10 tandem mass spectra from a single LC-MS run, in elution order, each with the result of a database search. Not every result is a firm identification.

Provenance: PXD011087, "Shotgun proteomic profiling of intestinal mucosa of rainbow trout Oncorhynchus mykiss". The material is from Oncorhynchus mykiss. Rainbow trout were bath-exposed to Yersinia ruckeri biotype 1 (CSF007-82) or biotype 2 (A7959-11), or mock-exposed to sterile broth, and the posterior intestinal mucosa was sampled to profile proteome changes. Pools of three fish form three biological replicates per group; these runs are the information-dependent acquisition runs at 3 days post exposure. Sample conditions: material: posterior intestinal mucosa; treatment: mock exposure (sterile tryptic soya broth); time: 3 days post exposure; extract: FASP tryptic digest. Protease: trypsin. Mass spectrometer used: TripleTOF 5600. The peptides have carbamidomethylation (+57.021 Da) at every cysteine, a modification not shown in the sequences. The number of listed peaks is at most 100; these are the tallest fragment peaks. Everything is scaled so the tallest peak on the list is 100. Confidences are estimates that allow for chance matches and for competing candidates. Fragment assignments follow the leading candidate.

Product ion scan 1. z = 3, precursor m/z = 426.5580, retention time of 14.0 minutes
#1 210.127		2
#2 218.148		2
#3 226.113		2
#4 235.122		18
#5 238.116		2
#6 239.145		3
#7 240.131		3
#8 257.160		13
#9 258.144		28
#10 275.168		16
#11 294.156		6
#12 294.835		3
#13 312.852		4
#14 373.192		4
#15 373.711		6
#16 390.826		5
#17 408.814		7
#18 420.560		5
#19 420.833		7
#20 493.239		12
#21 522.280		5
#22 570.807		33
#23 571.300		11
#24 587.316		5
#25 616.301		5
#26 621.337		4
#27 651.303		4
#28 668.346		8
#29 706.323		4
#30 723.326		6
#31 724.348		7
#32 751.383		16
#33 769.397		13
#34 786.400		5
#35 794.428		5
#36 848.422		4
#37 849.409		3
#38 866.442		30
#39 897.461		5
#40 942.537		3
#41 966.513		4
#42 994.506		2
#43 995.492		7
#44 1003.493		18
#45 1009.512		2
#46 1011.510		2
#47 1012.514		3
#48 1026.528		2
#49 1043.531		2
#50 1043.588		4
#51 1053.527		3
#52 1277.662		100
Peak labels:
  275.168 y2 +QK
  616.301 y5 +PED
  1043.531 y9
  522.280 y9^2+
  570.807 y10^2+ +P
  235.122 b2 +HP
  1003.493 b9
  257.160 y2-18
  258.144 y2-17
  1026.528 y9-17
  493.239 b9-18^2+
  420.560 prec-18^3+
  1277.662 prec
Best match: HPTGLRPEDQK (confidence 90%)
Modified residues: none; Error: -0.2 ppm

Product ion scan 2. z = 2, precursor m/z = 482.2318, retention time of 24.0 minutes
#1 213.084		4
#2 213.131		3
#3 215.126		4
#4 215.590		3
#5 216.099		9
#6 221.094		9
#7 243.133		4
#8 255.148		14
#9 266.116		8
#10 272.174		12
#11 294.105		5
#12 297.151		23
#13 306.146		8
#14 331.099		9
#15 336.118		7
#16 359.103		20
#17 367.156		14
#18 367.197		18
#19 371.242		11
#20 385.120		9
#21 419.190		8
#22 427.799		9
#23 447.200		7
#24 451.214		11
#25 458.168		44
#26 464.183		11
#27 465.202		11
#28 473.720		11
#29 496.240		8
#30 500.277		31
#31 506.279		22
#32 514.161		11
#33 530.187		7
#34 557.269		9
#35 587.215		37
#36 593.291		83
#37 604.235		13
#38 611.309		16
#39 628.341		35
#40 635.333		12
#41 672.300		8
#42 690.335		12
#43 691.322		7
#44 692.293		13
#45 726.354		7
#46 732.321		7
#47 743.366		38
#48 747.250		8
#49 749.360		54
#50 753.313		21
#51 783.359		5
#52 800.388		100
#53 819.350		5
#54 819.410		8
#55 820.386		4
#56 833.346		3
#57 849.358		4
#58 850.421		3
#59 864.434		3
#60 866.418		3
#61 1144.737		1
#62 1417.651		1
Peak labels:
  272.174 y2 +PR
  371.242 y3 +V
  500.277 y4 +E
  628.341 y5 +Q
  743.366 y6 +D
  800.388 y7 +G
  221.094 b2 +YG
  336.118 b3 +D
  464.183 b4 +Q
  692.293 b6 +EV
  255.148 y2-17
  611.309 y5-17
  726.354 y6-17
  783.359 y7-17
  473.720 prec-17^2+
Best match: YGDQEVPR (confidence 99%)
Modified residues: none; Error: +3.4 ppm

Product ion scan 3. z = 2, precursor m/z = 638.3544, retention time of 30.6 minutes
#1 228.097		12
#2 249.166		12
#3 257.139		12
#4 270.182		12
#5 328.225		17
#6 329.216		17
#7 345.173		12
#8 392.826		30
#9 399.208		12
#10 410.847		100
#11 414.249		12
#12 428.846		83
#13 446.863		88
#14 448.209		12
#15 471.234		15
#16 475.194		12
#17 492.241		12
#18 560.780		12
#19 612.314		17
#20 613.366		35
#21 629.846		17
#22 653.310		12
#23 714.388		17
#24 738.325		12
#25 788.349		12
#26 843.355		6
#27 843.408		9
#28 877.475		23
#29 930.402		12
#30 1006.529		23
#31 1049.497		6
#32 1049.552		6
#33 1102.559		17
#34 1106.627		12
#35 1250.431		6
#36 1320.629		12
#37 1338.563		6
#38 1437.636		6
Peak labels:
  414.249 y4
  613.366 y6 +AK
  877.475 y8 +YT
  1006.529 y9 +E
  270.182 b3 +GIV
  629.846 prec-17^2+
Best match: GIVEYTAKPAAR (confidence 90%)
Modified residues: none; Error: -3.2 ppm

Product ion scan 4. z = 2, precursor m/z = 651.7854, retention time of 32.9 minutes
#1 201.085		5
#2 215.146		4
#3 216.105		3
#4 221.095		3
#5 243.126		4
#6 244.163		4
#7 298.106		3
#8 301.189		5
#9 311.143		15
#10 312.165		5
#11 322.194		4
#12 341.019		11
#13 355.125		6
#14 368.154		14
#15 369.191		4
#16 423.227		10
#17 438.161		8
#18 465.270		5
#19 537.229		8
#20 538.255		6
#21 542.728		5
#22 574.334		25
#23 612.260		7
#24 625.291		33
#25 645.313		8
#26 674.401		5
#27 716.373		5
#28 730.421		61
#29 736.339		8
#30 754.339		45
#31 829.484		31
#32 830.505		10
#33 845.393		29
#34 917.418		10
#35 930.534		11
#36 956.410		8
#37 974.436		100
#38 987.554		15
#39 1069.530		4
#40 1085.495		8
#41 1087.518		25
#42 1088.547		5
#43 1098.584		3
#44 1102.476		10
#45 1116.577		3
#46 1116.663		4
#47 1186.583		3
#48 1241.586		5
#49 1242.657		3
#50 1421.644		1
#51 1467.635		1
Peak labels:
  322.194 y2 +FR
  423.227 y3 +T
  538.255 y4 +D
  625.291 y5 +S
  754.339 y6 +E
  917.418 y7 +Y
  974.436 y8 +G
  1102.476 y9 +Q
  201.085 b2 +EA
  736.339 y6-18
  956.410 y8-18
  542.728 y9-18^2+
  368.154 b4-18
Best match: EAQGYESDTFR (confidence 99%)
Modified residues: none; Error: +2.9 ppm

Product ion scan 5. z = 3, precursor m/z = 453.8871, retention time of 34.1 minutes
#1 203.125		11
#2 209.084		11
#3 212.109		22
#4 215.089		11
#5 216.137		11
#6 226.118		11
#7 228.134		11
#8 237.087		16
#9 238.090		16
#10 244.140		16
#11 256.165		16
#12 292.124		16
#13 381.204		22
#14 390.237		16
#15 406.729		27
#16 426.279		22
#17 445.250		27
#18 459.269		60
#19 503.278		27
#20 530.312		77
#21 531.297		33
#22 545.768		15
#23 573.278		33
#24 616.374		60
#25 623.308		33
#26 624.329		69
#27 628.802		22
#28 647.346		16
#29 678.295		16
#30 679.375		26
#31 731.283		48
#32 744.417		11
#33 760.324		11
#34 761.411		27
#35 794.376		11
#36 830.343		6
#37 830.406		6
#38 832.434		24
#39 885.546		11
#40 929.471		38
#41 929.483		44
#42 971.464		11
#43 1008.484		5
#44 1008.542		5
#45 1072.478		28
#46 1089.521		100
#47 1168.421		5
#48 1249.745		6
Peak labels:
  390.237 y4
  381.204 y7^2+ +HFS
  832.434 y8 +A
  929.483 y9 +P
  1089.521 y10 +C
  623.308 y12^2+ +GV
  216.137 y2-18
Best match: NGVCPAHFSVGSK (confidence 99%)
Modified residues: only the fixed ones; Error: -0.5 ppm

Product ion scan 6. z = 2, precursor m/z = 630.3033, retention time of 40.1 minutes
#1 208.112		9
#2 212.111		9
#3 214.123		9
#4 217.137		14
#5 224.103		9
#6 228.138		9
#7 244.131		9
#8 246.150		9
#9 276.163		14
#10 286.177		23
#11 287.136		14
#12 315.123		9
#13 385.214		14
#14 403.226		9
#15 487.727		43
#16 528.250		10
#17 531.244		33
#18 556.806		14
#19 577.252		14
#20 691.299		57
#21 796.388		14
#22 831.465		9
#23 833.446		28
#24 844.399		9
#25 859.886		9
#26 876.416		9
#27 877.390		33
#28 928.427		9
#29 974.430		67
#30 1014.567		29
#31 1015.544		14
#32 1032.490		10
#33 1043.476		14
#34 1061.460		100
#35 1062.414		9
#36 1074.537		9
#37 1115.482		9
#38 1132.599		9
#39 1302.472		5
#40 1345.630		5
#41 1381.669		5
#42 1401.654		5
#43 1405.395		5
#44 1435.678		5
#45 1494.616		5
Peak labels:
  577.252 y5
  691.299 y6 +N
  877.390 y7 +W
  974.430 y8 +P
  487.727 y8^2+
  1061.460 y9 +S
  531.244 y9^2+
  286.177 b3 +VVS
Best match: VVSPWNSEDAR (confidence 99%)
Modified residues: none; Error: -1.7 ppm

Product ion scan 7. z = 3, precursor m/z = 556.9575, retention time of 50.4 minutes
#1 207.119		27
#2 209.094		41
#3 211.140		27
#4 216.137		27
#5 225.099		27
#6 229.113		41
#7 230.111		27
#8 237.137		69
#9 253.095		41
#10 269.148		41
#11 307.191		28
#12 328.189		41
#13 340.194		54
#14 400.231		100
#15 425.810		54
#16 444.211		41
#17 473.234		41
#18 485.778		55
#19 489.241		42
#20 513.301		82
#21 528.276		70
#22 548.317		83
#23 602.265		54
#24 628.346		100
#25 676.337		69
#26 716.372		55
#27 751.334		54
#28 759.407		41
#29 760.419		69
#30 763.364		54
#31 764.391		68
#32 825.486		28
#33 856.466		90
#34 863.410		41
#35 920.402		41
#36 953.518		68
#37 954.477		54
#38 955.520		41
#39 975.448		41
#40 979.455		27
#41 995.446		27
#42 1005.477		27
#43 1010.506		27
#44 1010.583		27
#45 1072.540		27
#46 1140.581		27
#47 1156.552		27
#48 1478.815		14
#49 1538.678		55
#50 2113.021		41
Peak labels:
  400.231 y4
  628.346 y6 +DL
  856.466 y8 +DL
  237.137 b2 +HV
  676.337 b5 +YIY
  1156.552 b9
Best match: HVYIYHDLDLPGAR (confidence 90%)
Modified residues: none; Error: +5.2 ppm

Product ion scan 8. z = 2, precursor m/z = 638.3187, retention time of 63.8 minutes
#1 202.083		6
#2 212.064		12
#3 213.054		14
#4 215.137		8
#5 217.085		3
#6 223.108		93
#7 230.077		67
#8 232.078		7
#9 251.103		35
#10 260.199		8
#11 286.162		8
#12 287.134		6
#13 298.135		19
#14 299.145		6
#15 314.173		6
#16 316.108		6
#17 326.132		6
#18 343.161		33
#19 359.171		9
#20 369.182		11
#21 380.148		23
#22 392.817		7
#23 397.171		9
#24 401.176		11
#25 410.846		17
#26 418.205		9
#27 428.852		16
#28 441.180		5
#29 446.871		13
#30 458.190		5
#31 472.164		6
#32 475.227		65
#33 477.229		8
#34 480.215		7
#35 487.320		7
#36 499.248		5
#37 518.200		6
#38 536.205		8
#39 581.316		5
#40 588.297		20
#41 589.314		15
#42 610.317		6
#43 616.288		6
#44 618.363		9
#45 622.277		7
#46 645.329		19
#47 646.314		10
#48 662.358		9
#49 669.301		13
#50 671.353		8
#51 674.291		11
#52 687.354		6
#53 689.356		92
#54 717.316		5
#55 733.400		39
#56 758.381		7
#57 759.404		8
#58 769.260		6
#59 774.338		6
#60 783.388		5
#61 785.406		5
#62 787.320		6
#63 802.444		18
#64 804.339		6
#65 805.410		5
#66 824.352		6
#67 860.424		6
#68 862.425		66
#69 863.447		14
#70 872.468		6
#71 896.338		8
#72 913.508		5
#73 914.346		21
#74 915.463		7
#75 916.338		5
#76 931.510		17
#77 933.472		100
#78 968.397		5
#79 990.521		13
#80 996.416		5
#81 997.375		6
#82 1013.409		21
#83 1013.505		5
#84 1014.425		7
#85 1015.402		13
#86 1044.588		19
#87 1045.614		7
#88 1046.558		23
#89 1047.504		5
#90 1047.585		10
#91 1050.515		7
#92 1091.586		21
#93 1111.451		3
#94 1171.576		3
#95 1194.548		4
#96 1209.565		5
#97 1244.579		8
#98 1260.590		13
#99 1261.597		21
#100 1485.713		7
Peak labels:
  260.199 y2 +LK
  487.320 y4 +NL
  618.363 y5 +M
  733.400 y6 +D
  862.425 y7 +E
  933.472 y8 +A
  1046.558 y9 +L
  230.077 b2 +DN
  343.161 b3 +L
  915.463 y8-18
  212.064 b2-18
  213.054 b2-17
  326.132 b3-17
  397.171 b4-17
  202.083 a2
  314.173 internal LAE
Best match: DNLAEDMNLLK (confidence 50%) / DNLAEDMNLIK (confidence 50%)
Mass alone cannot separate the I and L versions.

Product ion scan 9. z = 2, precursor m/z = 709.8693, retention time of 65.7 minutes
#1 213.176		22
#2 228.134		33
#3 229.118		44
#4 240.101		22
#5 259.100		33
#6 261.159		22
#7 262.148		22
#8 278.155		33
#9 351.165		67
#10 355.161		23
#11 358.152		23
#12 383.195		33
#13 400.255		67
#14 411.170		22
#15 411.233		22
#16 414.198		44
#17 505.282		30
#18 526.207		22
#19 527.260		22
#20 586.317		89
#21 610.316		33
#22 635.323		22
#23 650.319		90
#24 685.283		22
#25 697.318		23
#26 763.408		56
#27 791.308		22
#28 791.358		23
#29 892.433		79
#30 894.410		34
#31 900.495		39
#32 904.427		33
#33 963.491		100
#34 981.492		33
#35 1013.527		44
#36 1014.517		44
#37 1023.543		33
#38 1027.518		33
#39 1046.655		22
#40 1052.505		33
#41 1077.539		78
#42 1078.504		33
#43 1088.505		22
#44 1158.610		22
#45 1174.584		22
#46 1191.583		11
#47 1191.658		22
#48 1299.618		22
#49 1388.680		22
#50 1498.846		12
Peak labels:
  351.165 y3 +M[Oxidation]GK
  650.319 y6 +GEI
  763.408 y7 +L
  892.433 y8 +E
  963.491 y9 +A
  1077.539 y10 +N
  229.118 b2 +DL
  400.255 y4-64
  586.317 y6-64
  1013.527 y10-64
Best match: DLLNAELGEIM[Oxidation]GK (confidence 90%)
Modified residues: oxidation on M11; Error: +8.3 ppm

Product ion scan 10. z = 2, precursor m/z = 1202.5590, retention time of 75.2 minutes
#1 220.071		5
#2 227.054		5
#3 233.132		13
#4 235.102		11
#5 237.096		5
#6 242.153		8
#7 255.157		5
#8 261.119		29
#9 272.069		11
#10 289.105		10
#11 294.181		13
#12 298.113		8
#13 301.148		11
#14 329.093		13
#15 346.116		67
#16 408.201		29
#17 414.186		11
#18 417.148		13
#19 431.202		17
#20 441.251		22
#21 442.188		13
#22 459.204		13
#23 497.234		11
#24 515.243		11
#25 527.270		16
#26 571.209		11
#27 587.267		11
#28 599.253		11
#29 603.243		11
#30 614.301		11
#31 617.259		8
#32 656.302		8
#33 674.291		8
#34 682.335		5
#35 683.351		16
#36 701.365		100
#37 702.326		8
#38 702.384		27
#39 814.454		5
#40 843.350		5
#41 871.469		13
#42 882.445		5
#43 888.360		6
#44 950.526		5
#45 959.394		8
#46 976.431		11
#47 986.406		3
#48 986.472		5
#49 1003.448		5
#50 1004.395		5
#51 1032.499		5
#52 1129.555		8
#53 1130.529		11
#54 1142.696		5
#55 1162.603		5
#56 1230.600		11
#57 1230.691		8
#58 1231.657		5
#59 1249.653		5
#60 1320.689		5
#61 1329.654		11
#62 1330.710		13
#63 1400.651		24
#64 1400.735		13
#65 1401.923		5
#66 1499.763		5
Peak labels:
  294.181 y2 +FK
  441.251 y3 +F
  701.365 y5 +PY
  814.454 y6 +I
  871.469 y7 +G
  1129.555 y9 +EE
  1230.600 y10 +T
  1329.654 y11 +V
  1400.735 y12 +A
  1499.763 y13 +V
  346.116 b3 +CQG
  459.204 b4 +I
  272.069 b2-17
  329.093 b3-17
  571.209 b5-17
  986.406 b9-18
Best match: CQGIEMDAVAVTEEGIPYFFK (confidence 99%)
Modified residues: only the fixed ones; Error: -3.8 ppm